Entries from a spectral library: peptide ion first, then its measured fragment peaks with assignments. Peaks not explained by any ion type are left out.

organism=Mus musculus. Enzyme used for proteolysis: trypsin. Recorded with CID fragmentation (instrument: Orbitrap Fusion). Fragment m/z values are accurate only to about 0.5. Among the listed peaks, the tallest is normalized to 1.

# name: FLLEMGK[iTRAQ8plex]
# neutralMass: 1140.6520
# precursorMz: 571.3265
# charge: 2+
ProductMz,INTENSITY,Ion
233.2,0.14,a2
243.2,0.07,b2-H2O
261.2,0.25,b2
374.3,0.16,b3
441.3,0.31,y5++
451.3,0.27,y1
503.3,0.36,b4
504.3,0.12,b4 13C
508.4,1.00,y2
509.4,0.18,y2 13C
562.3,0.25,precursor-H2O++
606.4,0.09,a5
634.4,0.38,b5
635.3,0.14,b5 13C
639.4,0.62,y3
640.4,0.15,y3 13C
691.4,0.09,b6
768.5,0.38,y4
769.5,0.13,y4 13C
881.6,0.29,y5
882.5,0.11,y5 13C
Confidence: 98%